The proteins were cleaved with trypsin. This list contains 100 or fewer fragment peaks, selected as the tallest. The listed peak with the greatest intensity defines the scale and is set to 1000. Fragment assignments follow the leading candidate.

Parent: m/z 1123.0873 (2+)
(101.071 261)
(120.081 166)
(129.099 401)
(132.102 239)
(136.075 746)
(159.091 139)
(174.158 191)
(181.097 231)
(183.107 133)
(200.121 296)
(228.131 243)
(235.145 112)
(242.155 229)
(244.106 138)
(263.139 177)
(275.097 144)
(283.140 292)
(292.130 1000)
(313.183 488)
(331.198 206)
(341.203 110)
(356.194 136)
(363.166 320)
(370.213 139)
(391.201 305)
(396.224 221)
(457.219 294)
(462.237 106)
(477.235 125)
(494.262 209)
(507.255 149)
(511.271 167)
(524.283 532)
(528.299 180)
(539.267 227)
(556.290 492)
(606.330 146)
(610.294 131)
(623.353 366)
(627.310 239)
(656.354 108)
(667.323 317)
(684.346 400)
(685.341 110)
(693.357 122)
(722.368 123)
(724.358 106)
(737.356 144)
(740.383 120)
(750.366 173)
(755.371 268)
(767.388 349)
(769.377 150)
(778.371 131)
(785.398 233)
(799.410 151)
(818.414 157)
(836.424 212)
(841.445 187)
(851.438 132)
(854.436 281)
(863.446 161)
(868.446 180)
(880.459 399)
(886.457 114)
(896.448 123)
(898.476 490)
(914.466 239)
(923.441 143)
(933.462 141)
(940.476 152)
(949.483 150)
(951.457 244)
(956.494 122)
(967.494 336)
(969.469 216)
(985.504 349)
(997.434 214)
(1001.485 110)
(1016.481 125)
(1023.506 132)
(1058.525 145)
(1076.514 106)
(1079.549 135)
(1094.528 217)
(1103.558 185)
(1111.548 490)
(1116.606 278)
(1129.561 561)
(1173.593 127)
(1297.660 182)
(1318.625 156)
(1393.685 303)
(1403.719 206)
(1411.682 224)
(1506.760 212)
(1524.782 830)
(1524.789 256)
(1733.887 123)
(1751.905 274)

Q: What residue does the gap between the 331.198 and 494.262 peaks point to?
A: That is a gap of 163.064, so it matches tyrosine (Y) (residue mass 163.063).

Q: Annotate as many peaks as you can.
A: 132.102 (y1+ +L), 331.198 (y3+ +QA), 494.262 (y4+ +Y), 1116.606 (y10+), 244.106 (b2+ +WG), 457.219 (b4+ +VN), 556.290 (b5+ +V), 684.346 (b6+ +Q), 785.398 (b7+ +T), 898.476 (b8+ +L), 985.504 (b9+ +S), 1129.561 (b11+ +GS), 1297.660 (b13+ +PA), 1411.682 (b14+ +N), 1524.782 (b15+ +L), 1751.905 (b17+ +QV), 477.235 (y4-NH3+), 539.267 (b5-NH3+), 667.323 (b6-NH3+), 767.388 (b7-H2O+), 880.459 (b8-H2O+), 967.494 (b9-H2O+), 1111.548 (b11-H2O+), 1393.685 (b14-H2O+), 1506.760 (b15-H2O+), 1733.887 (b17-H2O+), 656.354 (a6+), 283.140 (internal PAN), 356.194 (internal NLQ), 363.166 (internal YQA), 391.201 (internal QVY), 396.224 (internal PANL), 462.237 (internal VYQA), 524.283 (internal PANLQ), 623.353 (internal PANLQV), 101.071 (imm(Q)), 136.075 (imm(Y)), 159.091 (imm(W))

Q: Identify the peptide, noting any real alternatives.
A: WGVNVQTLSGSPANLQVYQAL, high

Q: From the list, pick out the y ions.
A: y1, y3, y4 and y10.

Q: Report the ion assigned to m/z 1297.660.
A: For m/z 1297.660, the assignment is b13+: the first 13 residues (WGVNVQTLSGSPA), charge 1+.

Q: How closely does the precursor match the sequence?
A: +2.7 ppm, based on a calculated m/z of 1123.0842.